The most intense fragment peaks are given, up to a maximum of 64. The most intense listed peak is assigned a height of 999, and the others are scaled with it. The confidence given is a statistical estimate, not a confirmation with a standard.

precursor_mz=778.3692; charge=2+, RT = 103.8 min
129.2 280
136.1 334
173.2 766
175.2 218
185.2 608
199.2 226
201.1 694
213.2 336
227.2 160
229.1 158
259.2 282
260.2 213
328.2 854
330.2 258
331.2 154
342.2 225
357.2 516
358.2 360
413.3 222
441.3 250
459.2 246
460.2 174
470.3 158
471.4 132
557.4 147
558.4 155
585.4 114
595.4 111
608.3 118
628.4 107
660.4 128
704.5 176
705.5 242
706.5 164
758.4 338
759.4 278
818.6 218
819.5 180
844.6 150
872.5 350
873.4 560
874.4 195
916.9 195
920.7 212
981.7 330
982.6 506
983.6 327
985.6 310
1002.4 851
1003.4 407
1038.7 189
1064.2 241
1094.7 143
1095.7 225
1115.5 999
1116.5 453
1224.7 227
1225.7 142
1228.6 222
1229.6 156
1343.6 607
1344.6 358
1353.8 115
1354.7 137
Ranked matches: {"VLDILEDYCMWR": "99%"}
Modifications: none
Molecular formula: C70H106N16O20S2
Monoisotopic mass: 1554.7211 Da
Error: +1.8 ppm
Intensity explained: 44%
Backbone bonds with an ion: 8 of 11
Protein: SWI/SNF-related matrix-associated actin-dependent regulator of chromatin subfamily A member 5 (Smarca5, Q91ZW3)
Position in protein: 510-521
Organism: Mus musculus
Precursor neutral mass: 1554.724 Da
Order taken from the database: V1-L2, C9-W11
Peak assignments:
immonium Y: 136.1
y1: 175.2
a2: 185.2
b2: 213.2
b3: 328.2
a4: 413.3
b4: 441.3
y8++: 558.4
y4: 595.4
y5: 758.4
y6: 873.4
y6 isotope: 874.4
y7: 1002.4
y7 isotope: 1003.4
y8: 1115.5
y8 isotope: 1116.5
y9: 1228.6
y9 isotope: 1229.6
y10: 1343.6
y10 isotope: 1344.6

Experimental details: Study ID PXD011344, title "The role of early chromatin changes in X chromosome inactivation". Source organism: Mus musculus. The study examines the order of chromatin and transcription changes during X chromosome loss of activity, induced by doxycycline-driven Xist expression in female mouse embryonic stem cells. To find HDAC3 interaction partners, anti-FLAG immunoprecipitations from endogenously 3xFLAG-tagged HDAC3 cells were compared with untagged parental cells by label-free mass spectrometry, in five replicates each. Conditions of this sample: strain: TX1072 female embryonic stem cell line or derived clone; material: embryonic stem cell nuclear extract; extract: anti-FLAG immunoprecipitation, on-bead digest. Proteolysis: trypsin. Acquisition: HCD on Orbitrap Fusion. Low-resolution MS/MS; allow 0.5 m/z on fragment masses.